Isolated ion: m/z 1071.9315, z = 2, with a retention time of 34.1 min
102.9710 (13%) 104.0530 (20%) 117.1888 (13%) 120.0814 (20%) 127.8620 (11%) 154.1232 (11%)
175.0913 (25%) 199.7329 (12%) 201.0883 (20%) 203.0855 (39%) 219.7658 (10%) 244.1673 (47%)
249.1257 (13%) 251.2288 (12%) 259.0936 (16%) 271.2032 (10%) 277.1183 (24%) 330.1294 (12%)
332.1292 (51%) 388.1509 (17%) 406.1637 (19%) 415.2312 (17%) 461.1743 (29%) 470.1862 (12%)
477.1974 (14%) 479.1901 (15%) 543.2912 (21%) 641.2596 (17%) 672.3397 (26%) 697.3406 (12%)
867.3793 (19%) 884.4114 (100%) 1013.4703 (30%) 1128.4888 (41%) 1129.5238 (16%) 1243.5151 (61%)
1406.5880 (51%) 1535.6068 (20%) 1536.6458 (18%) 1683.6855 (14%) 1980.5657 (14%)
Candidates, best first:
1. MAEEFEYDDEPDEQGNPK (99%)
Mass error: +5.3 ppm
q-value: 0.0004
Source protein: Cytochrome c1, heme protein, mitochondrial (CYT1, P07143)
Protein's organism: Saccharomyces cerevisiae
Precursor neutral mass: 2141.848 Da
Specificity: one end was not made by the enzyme
Marked peaks: 104.0530 (imm M), 120.0814 (imm F), 175.0913 (a2), 201.0883 (int(AE)), 203.0855 (b2), 244.1673 (y2), 249.1257 (int(EF-CO)), 259.0936 (int(EE)), 277.1183 (int(EF)), 330.1294 (int(AEE)), 332.1292 (b3), 388.1509 (int(EEF-H2O)), 406.1637 (int(EEF)), 415.2312 (y4), 461.1743 (b4), 477.1974 (int(AEEF)), 543.2912 (y5), 641.2596 (int(PDEQGN)), 672.3397 (y6), 867.3793 (y8-NH3), 884.4114 (y8), 1013.4703 (y9), 1128.4888 (y10), 1243.5151 (y11), 1406.5880 (y12), 1535.6068 (y13)

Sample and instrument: The sample analysed here came from Saccharomyces cerevisiae. The study screens AMPylated (and phosphorylated) proteins in yeast mitochondria from wild-type cells and cells lacking the SelO-family AMPylase Fmp40. Percoll-purified mitochondria from both strains were analysed label-free, alongside Trx3-myc pull-downs from both backgrounds. A role for Atp16 serine 29 modification in ATP synthase coupling was then tested with point mutants. Sample details: material: mitochondria; genotype: wild type; method: Orbitrap Exploris 480, DDA positive mode. Digestion of the proteins employed trypsin. Dissociation method: HCD.